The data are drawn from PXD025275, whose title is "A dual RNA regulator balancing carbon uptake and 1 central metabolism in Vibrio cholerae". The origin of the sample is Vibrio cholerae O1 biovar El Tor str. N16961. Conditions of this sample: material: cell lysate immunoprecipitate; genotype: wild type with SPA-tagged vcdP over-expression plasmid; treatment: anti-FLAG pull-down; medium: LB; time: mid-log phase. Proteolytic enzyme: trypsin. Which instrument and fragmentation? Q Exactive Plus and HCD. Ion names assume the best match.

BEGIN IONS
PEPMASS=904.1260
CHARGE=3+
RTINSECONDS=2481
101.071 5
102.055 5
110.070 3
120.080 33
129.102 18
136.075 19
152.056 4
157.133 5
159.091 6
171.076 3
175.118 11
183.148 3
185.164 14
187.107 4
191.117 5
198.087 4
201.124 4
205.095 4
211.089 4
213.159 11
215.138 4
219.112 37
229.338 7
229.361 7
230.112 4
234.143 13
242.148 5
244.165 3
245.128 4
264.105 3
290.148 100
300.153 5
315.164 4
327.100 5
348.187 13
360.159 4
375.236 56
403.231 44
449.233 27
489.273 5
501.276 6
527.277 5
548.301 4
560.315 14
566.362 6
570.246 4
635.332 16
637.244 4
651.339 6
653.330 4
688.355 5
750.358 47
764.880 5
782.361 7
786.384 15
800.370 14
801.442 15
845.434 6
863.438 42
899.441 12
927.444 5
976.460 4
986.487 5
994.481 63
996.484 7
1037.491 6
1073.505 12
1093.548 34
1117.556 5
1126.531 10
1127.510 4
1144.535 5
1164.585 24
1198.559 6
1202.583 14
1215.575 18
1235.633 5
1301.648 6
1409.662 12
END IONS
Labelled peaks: 234.14 [y2+ +SK], 348.19 [y3+ +N], 449.23 [y4+ +T], 548.30 [y5+ +V], 635.33 [y6+ +S], 750.36 [y7+ +D], 863.44 [y8+ +L], 994.48 [y9+ +M], 1093.55 [y10+ +V], 1164.59 [y11+ +A], 1235.63 [y12+ +A], 219.11 [b2+ +FA], 290.15 [b3+ +A], 403.23 [b4+ +I], 801.44 [b8+], 129.10 [y1-H2O+], 845.43 [y8-H2O+], 996.48 [y21-NH3++], 191.12 [a2+], 375.24 [a4+], 187.11 [internal-VS], 201.12 [internal-TV], 230.11 [internal-SAA], 242.15 [internal-AAV], 245.13 [internal-ML], 300.15 [internal-PTT], 315.16 [internal-VTN], 360.16 [internal-MLD], 527.28 [internal-PTTVGA], 102.06 [imm E], 120.08 [imm F]
Likeliest peptide: FAAIPTTVGAGSEVSSAAVMLDSVTNSK
Chance of being right: 0.99
Precursor mass error: +1.1 ppm
Backbone bonds with an ion: 15 of 27
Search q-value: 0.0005
Protein match: Iron-containing alcohol dehydrogenase family protein RfbM (VC_0250, Q9KVA0)
Location: 136-163
Organism: Vibrio cholerae
Neutral mass: 2709.356 Da